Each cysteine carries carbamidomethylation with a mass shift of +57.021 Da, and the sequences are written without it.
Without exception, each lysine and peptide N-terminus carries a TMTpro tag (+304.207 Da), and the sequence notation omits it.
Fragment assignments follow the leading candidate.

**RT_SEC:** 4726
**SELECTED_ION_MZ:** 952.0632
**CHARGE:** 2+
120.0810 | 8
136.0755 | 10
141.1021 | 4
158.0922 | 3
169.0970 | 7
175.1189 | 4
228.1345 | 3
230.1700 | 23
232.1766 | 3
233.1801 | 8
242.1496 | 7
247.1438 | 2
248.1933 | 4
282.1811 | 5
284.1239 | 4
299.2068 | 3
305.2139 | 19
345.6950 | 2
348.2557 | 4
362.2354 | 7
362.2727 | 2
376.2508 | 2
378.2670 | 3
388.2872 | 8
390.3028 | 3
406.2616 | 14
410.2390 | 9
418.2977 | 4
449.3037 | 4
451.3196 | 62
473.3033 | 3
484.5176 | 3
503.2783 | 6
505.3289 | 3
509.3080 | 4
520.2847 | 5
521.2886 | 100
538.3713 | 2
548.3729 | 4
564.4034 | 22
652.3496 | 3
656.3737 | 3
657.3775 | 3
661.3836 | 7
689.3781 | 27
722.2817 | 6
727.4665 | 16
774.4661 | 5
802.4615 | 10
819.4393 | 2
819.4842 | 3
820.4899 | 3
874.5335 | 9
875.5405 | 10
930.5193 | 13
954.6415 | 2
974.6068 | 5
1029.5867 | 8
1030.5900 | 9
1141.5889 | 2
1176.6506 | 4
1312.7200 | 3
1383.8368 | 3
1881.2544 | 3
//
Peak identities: 120.0810 immonium F, 136.0755 immonium Y, 141.1021 internal-PA-28, 169.0970 internal-PA, 228.1345 internal-QV, 242.1496 internal-LQ, 247.1438 internal-VF, 282.1811 internal-PAL, 284.1239 internal-DPA, 305.2139 tag ion, 378.2670 a(1), 406.2616 b(1), 410.2390 internal-PALQ, 451.3196 y(1), 503.2783 b(2)-18, 509.3080 internal-PALQV, 521.2886 b(2), 564.4034 y(2), 656.3737 internal-PALQVF, 661.3836 a(4), 689.3781 b(4), 727.4665 y(3), 774.4661 a(5), 802.4615 b(5), 874.5335 y(4), 875.5405 y(4) isotope, 930.5193 b(6), 1029.5867 b(7), 1030.5900 b(7) isotope, 1176.6506 b(8)
Shortlist:
1. TDPALQVFYIK | confident
Modifications: only the fixed ones
Molecular formula: C78[13C]14H145N15[15N]4O23
Monoisotopic mass: 1902.1112 Da
Precursor mass error: +0.3 ppm
Measured neutral mass: 1902.112 Da
Order not fixed by the main ion series: P3-A4

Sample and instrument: The biological material was derived from Rattus norvegicus. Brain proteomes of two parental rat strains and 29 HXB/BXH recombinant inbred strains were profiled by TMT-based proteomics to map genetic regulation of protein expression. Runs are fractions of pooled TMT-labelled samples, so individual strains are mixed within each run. The sample: material: whole brain. Digest: trypsin. The fragmentation method was HCD, and the measurements were made on Orbitrap Fusion.